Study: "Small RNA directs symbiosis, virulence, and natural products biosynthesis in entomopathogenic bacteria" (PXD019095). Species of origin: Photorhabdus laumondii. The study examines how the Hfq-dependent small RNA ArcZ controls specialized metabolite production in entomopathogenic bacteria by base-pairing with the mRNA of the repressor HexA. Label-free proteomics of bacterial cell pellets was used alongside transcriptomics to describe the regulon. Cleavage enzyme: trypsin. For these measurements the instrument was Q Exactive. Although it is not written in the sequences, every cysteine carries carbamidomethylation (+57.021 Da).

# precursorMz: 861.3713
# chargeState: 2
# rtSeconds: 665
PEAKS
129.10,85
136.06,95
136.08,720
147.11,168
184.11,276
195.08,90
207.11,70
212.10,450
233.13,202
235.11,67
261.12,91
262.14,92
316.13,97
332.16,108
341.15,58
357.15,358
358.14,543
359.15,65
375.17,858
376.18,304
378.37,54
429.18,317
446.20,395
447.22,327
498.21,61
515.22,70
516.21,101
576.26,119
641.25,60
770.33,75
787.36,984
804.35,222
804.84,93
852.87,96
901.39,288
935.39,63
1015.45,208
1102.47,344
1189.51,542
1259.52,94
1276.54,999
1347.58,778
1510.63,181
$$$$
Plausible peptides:
#1 NPYASSSNNPNEANDK (prob. 99%)
Modified residues: none
Formula: C69H104N22O30
Bond coverage: 13 of 15
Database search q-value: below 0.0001
Source protein: Helix-turn-helix domain-containing protein (GPY51_13130, A0A6L9JPJ9)
Precursor neutral mass: 1720.728 Da
Peak assignments:
129.10 y1-H2O
136.08 Imm-Y
147.11 y1
184.11 a2
195.08 b2-NH3
207.11 internal YA-CO
212.10 b2
233.13 internal PY-CO
235.11 internal YA
261.12 internal PY
262.14 y2
316.13 internal SNN
332.16 internal PYA
341.15 internal PNE
357.15 b3-H2O
358.14 b3-NH3
375.17 b3
429.18 b4-NH3
446.20 b4
447.22 y4
515.22 b5-H2O
516.21 b5-NH3
576.26 y5
641.25 internal PNEAND
770.33 y7-NH3
787.36 y7
804.35 y15^2
804.84 y15^2 M+1
852.87 precursor-NH3^2
901.39 y8
935.39 b9
1015.45 y9
1102.47 y10
1189.51 y11
1259.52 y12-NH3
1276.54 y12
1347.58 y13
1510.63 y14